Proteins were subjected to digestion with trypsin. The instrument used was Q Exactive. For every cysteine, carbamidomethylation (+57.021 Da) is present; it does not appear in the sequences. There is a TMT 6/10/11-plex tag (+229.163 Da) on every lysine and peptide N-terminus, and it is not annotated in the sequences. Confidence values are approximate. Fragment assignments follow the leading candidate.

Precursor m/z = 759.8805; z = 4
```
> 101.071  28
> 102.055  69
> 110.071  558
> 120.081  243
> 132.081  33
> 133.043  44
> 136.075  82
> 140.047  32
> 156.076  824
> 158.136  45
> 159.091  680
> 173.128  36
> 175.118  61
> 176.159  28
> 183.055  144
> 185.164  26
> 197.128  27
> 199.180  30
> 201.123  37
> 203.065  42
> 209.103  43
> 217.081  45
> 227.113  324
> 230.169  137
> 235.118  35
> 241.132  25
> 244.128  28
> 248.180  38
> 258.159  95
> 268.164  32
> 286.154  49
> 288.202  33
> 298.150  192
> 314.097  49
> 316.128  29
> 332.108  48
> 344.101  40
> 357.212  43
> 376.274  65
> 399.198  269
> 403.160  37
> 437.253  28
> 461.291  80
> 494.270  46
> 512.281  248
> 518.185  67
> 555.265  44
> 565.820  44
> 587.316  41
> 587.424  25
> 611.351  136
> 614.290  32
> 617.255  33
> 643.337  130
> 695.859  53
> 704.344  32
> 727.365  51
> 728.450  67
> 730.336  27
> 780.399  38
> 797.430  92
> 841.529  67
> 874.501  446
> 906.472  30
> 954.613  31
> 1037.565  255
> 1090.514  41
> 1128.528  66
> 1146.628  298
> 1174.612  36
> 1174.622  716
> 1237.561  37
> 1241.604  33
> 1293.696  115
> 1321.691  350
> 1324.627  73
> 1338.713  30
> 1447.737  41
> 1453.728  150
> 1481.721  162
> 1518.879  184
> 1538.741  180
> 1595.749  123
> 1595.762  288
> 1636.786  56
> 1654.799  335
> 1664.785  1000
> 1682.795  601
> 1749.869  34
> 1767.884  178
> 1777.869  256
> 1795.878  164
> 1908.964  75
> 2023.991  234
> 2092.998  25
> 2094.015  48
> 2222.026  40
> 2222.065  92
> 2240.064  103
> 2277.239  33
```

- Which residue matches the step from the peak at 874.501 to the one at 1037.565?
  The separation is 163.064, consistent with tyrosine (Y) at residue mass 163.063.

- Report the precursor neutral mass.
  3035.493 Da, calculated as (m/z − 1.00728) × 4.

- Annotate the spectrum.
  102.055,imm(E)
110.071,imm(H)
120.081,imm(F)
133.043,imm(C(cam))
136.075,imm(Y)
156.076,y1
159.091,imm(W)
173.128,SL-CO internal
201.123,SL internal
203.065,DS internal
209.103,y2-H2O
217.081,SE internal
227.113,y2
230.169,tag ion
244.128,TAA internal
258.159,WV-CO internal
286.154,WV internal
298.150,y3
314.097,DSE-H2O internal
316.128,EW internal
332.108,DSE internal
357.212,LTAA internal
399.198,y4
403.160,SEW internal
494.270,y5-H2O
512.281,y5
518.185,DSEW internal
587.424,b1
611.351,y6
704.344,b15(3+)
797.430,y7
874.501,b4
1037.565,b5
1128.528,y10
1146.628,a6
1174.622,b6
1241.604,y11
1293.696,a7
1321.691,b7
1453.728,a8
1481.721,b8
1538.741,b9
1595.762,b10
1654.799,a11
1664.785,b11-H2O
1682.795,b11
1767.884,a12
1777.869,b12-H2O
1795.878,b12
1908.964,b13
2023.991,b14
2092.998,b15-H2O
2094.015,b15-H2O+i
2222.065,b16-H2O
2240.064,b16

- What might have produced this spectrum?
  {"KGDDYHFCGGSLIDSEWVLTAAH": "99%"}

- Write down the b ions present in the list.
  b1, b4, b5, b6, b7, b8, b9, b10, b11, b12, b13, b14, b15 and b16.

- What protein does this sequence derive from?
  Peptidase S1 domain-containing protein (NEMVEDRAFT_v1g129447, A7SS64), residues 26 to 48.